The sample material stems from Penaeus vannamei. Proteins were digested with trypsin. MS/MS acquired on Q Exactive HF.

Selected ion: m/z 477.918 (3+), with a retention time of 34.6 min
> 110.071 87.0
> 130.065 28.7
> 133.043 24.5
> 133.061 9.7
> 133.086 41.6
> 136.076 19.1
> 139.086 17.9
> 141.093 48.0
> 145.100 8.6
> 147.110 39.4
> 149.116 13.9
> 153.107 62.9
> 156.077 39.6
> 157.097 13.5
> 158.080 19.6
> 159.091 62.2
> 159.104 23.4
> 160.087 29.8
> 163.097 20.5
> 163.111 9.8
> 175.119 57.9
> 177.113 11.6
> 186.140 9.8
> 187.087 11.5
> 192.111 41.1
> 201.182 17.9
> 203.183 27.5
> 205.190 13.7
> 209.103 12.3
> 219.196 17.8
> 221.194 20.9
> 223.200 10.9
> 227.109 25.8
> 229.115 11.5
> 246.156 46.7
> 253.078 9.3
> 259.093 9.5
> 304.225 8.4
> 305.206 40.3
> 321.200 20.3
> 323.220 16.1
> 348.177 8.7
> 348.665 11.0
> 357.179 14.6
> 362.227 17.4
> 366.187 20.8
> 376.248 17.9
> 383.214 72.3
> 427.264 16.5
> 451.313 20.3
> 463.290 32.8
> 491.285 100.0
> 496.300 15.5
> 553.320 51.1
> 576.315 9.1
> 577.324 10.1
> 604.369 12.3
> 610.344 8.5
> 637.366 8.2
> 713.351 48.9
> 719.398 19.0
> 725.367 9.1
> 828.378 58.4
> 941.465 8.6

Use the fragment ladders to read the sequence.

Precursor at m/z 477.918 and 3+, hence neutral mass 1430.732 Da.

Start at 19.018 (water plus a proton) and follow the y series from the C-terminus:
y1 175.119: +156.101 = R
y2 246.156: +71.037 = A
y3 383.214: +137.058 = H
y4 496.300: +113.086 = L/I
y5 553.320: +57.020 = G
y6 713.351: +160.031 = C(+57.02)
y7 828.378: +115.027 = D
y8 941.465: +113.087 = L/I
MH+ - last y ion: 490.27 = W with the terminal +304.21

Starting from a proton (1.007), the b series reads from the N-terminus:
b2 604.369: +603.362 = a gap consistent with L/I + W, after taking off the terminal +304.21
b3 719.398: +115.029 = D

Record: peptide (+304.21)-WIDC(+57.02)GIHAR, matched; mass 1430.740 Da, calculated. Note that the steps do not separate L from I.

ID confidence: 99%
Fragment ions: imm H 110.071, y3 383.214, imm W 159.091, y7 828.378, y1 175.119, y5 553.320, y6 713.351, y2 246.156, y3²⁺ 192.111, imm C(cam) 133.043, y3-NH3 366.187, b3 719.398, y4 496.300, y6²⁺ 357.179, b2 604.369, HA internal 209.103, y6-NH3²⁺ 348.665, y8 941.465